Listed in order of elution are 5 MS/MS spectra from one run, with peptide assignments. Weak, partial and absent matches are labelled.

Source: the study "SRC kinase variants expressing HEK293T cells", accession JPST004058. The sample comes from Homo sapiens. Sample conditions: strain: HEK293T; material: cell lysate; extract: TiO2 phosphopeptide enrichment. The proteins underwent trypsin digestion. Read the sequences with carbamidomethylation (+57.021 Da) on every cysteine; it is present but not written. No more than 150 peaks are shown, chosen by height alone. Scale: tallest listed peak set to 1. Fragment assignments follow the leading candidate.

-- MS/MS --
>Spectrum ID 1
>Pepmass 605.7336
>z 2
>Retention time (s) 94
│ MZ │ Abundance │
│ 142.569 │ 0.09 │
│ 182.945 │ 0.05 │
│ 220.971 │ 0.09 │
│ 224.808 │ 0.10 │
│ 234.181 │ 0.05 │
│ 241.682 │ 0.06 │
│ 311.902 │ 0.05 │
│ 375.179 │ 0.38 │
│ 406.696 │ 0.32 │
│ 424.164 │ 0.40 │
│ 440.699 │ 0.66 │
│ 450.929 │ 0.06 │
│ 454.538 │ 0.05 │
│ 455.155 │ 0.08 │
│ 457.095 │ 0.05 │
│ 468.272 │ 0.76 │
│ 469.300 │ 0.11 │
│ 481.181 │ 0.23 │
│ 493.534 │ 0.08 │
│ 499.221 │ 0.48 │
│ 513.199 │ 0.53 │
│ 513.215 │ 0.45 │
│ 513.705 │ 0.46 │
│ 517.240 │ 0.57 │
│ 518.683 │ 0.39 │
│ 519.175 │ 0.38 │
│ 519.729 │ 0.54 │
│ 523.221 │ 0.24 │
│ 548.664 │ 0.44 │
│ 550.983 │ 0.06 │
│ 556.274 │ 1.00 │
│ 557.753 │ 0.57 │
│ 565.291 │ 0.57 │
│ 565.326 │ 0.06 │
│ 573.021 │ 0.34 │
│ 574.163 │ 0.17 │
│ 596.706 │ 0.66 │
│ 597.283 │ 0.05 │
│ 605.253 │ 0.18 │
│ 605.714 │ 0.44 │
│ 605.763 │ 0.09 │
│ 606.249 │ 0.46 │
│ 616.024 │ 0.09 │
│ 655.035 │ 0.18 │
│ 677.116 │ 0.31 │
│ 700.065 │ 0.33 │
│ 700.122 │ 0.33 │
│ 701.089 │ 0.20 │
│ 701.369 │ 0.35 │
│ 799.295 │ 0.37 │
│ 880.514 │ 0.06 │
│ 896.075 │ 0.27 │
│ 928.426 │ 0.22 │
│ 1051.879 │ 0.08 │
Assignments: none made
Best hit: no confident match

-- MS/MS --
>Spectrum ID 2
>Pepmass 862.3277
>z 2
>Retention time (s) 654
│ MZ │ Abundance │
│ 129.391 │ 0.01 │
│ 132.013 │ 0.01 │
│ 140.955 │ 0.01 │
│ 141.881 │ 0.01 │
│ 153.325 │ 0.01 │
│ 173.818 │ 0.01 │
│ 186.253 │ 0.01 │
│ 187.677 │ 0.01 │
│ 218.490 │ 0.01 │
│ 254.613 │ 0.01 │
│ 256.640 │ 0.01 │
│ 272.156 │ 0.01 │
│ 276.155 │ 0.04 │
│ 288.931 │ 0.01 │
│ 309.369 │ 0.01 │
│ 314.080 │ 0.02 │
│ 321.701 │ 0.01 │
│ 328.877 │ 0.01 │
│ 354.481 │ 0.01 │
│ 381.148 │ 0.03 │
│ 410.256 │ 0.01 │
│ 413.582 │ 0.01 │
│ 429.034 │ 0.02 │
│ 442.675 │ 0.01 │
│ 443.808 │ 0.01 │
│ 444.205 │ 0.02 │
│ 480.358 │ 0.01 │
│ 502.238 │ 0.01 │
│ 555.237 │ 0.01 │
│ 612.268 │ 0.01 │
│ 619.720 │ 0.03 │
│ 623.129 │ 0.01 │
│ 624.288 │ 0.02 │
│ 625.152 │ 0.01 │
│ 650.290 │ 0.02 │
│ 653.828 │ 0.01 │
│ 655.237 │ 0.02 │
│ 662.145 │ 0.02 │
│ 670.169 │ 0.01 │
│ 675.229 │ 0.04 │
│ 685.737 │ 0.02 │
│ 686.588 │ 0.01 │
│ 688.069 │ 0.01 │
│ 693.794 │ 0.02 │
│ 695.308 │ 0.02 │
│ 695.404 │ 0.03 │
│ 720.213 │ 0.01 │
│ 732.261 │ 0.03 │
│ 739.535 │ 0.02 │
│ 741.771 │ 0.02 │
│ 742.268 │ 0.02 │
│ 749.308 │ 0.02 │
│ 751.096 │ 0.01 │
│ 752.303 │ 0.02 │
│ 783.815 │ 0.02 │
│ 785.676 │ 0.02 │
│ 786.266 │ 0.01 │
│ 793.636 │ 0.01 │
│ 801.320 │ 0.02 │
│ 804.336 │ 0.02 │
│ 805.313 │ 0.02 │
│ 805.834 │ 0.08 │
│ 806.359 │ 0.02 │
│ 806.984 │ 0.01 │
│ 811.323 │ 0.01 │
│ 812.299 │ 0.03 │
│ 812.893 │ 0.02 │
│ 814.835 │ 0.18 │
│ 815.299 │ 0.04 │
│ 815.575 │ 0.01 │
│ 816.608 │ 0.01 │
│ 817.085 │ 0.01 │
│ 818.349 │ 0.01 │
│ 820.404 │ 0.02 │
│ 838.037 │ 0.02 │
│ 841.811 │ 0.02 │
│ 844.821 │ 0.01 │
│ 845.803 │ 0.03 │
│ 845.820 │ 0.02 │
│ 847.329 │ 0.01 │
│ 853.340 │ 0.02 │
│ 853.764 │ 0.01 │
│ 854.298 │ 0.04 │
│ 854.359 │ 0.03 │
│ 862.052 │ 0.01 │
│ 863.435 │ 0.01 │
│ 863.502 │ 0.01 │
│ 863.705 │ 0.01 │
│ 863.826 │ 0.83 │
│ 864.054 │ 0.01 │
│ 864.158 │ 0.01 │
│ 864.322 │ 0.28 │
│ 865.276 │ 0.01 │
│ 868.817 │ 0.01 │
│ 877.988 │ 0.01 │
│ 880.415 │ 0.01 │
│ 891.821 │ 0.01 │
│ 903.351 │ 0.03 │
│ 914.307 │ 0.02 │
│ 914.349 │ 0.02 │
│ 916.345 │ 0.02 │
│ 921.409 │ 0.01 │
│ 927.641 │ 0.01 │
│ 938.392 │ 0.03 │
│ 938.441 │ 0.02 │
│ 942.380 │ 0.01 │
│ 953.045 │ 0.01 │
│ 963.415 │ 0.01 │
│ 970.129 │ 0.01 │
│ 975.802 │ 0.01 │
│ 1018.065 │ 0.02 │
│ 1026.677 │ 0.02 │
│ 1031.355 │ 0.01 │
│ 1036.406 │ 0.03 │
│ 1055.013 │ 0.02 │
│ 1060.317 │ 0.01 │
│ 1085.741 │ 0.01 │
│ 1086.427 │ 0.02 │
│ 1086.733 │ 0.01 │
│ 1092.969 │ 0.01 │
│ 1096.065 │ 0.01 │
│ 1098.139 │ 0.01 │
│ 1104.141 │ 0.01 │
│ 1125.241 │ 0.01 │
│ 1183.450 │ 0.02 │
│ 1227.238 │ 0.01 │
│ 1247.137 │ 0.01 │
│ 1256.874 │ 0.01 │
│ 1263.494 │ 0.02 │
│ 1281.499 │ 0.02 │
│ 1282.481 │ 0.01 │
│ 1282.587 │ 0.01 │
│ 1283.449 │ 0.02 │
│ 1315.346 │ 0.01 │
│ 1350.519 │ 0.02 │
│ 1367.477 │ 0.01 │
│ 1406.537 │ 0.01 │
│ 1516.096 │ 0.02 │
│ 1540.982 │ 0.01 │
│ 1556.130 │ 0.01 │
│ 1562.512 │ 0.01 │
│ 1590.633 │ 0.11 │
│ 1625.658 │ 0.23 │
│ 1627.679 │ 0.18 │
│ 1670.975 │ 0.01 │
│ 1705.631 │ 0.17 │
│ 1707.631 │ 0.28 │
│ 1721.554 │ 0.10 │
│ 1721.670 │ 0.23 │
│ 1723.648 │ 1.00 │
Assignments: y2 (276.155), y6 (742.268), y8 (916.345), y9 (1031.355), y8-H3PO4 (818.349), b13-H3PO4 (1350.519), a3 (272.156), parent (1723.648)
Best hit: GELMFDDSSDSS[Phospho]PEK (very low); GELMFDDSSDS[Phospho]SPEK (very low)
The fragments leave the site open.

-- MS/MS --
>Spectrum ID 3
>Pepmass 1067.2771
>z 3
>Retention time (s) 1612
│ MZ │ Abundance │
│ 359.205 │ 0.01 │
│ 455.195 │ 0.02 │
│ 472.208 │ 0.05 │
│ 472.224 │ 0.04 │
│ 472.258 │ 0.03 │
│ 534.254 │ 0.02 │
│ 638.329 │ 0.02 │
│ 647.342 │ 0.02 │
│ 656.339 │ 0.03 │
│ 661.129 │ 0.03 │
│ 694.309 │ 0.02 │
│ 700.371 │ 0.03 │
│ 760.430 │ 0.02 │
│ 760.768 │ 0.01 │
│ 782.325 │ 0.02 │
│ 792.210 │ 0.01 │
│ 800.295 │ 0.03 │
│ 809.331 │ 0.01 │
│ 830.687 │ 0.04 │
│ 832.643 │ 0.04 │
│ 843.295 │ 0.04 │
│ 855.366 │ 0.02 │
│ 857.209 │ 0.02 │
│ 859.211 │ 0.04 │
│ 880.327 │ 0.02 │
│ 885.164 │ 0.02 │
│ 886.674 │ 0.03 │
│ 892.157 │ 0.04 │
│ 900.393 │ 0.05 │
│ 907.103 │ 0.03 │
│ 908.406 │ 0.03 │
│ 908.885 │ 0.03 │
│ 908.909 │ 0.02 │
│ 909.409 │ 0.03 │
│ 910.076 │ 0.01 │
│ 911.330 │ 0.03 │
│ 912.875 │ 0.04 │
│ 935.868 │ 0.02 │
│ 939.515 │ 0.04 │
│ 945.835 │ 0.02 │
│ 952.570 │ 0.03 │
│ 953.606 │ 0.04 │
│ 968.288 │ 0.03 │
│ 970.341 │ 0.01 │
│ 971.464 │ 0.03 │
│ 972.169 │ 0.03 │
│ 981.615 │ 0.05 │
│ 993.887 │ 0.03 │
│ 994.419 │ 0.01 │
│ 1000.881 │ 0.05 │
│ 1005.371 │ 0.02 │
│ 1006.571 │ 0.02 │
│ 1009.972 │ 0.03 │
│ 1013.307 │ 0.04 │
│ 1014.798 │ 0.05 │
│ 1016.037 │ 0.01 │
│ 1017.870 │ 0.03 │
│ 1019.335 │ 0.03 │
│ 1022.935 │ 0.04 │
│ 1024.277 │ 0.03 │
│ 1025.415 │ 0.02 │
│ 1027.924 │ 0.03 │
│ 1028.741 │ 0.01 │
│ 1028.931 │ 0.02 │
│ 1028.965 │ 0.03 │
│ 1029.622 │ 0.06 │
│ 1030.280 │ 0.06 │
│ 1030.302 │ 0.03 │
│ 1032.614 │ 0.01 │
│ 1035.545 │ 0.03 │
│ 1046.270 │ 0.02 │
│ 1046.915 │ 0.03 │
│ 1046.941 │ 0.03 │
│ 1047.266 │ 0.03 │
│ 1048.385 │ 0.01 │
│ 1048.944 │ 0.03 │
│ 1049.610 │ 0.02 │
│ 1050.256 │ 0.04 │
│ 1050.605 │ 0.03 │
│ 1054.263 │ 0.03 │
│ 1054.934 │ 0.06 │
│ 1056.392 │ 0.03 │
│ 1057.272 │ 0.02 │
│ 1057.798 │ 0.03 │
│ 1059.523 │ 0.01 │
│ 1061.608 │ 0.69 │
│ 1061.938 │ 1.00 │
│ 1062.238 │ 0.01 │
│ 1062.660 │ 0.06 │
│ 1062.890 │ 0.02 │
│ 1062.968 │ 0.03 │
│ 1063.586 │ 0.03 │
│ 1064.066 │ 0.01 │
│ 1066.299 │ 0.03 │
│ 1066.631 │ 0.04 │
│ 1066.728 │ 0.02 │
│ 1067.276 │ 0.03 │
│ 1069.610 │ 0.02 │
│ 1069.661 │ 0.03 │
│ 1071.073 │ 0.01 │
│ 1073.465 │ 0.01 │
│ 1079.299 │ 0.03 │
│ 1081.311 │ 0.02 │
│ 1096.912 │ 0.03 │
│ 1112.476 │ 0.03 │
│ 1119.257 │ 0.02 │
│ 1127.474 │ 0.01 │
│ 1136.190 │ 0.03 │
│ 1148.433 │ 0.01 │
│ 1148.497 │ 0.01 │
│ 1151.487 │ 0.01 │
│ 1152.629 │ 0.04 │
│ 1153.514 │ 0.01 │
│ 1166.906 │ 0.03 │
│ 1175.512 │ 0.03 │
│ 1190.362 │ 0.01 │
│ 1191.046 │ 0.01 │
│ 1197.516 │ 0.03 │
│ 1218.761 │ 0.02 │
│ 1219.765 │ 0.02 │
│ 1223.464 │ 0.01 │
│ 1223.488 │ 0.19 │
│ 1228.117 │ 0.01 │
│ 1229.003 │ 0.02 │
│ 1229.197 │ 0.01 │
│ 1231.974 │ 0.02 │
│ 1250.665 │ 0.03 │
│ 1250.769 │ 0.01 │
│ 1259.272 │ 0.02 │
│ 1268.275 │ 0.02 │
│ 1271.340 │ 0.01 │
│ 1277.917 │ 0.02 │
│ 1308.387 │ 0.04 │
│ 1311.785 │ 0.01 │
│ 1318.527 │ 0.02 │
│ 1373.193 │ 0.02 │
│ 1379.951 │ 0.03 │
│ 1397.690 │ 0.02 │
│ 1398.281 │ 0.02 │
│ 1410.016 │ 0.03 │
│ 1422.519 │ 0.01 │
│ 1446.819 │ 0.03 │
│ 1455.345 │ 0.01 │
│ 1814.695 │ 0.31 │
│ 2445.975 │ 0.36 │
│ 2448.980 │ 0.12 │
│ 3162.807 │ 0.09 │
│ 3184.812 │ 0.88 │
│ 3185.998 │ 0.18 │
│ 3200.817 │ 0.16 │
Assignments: none made
Best hit: no confident match

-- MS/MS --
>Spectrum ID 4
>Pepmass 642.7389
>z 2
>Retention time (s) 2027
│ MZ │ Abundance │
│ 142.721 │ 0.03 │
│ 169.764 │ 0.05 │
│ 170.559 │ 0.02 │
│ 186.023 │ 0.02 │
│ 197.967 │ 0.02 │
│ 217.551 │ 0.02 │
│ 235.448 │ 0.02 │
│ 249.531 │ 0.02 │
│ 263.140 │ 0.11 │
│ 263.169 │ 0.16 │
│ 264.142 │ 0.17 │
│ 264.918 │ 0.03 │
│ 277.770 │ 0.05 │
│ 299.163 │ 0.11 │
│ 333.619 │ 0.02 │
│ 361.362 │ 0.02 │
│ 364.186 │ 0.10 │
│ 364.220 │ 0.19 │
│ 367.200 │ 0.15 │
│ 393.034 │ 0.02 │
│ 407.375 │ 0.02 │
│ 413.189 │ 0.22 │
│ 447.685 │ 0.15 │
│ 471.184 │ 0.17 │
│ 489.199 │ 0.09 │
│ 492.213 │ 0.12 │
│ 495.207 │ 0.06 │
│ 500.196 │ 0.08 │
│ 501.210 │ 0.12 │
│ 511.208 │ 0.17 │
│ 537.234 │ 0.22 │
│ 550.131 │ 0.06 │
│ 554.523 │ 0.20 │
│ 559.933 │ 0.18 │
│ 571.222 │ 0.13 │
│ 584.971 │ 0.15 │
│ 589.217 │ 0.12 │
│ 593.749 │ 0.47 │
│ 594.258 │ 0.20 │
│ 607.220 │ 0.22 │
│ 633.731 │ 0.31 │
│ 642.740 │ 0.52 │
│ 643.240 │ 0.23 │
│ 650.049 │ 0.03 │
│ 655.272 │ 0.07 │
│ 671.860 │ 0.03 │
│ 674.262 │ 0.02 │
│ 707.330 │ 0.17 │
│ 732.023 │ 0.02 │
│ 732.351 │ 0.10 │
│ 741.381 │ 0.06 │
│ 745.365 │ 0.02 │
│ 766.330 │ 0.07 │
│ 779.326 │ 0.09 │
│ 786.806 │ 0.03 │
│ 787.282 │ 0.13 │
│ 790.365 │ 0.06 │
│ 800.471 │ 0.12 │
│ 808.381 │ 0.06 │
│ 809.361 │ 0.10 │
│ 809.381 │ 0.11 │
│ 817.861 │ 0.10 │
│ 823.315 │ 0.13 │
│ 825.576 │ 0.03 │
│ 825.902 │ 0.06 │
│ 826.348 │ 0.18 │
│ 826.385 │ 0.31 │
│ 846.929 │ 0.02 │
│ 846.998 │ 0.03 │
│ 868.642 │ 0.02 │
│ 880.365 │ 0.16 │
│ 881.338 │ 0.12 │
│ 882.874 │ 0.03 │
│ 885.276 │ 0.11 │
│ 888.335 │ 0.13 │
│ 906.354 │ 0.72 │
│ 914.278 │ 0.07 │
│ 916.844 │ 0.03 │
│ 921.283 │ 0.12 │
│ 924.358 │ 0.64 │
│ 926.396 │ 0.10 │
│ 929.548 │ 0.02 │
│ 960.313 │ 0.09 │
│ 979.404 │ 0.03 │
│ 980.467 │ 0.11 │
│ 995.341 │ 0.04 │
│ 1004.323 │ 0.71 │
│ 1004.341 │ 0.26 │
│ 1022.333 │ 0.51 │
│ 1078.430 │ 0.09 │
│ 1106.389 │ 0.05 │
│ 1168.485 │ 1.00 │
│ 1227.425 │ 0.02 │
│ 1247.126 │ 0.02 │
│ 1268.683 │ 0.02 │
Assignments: none made
Best hit: unknown

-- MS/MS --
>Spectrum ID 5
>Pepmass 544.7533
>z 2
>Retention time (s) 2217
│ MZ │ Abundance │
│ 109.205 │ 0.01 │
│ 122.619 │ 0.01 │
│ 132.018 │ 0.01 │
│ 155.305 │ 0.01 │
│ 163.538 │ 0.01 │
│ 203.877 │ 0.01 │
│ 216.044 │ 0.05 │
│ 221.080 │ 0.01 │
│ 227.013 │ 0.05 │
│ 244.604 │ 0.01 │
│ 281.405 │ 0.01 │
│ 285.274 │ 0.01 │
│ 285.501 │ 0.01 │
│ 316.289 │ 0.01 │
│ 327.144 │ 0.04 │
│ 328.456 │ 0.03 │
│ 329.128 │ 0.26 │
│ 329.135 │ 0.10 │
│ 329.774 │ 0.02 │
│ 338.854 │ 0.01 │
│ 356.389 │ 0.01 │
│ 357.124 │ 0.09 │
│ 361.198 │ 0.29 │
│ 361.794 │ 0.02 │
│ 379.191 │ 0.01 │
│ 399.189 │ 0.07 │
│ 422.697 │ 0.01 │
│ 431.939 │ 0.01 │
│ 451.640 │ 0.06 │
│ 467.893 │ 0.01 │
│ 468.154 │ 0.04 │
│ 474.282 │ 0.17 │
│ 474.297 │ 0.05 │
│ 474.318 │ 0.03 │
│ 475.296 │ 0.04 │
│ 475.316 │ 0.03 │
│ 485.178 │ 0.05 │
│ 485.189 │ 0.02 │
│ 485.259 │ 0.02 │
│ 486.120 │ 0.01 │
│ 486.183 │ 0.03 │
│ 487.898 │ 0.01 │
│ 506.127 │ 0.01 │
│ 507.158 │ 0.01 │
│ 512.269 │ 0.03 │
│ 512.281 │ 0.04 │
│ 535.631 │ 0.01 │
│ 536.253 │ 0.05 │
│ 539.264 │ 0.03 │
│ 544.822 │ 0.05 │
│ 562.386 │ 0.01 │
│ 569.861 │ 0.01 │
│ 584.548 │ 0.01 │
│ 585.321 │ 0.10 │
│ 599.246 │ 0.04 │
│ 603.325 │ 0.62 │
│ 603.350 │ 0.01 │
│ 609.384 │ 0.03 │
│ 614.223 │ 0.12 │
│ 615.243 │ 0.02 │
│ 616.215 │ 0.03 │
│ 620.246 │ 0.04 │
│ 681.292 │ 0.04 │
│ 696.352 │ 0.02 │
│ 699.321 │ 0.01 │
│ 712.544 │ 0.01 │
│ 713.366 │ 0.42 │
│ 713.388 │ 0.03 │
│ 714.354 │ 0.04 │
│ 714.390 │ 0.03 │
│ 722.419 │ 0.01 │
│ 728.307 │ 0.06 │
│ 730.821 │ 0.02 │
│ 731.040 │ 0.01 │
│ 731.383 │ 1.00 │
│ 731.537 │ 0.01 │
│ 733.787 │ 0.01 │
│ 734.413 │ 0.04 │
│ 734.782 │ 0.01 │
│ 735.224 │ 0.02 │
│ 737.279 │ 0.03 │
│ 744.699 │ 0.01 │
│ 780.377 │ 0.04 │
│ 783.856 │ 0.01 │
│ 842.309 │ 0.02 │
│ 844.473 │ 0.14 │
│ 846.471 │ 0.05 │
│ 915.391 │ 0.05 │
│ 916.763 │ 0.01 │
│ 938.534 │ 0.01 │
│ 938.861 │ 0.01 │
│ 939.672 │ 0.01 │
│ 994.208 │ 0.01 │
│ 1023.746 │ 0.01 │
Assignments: none made
Best hit: not identified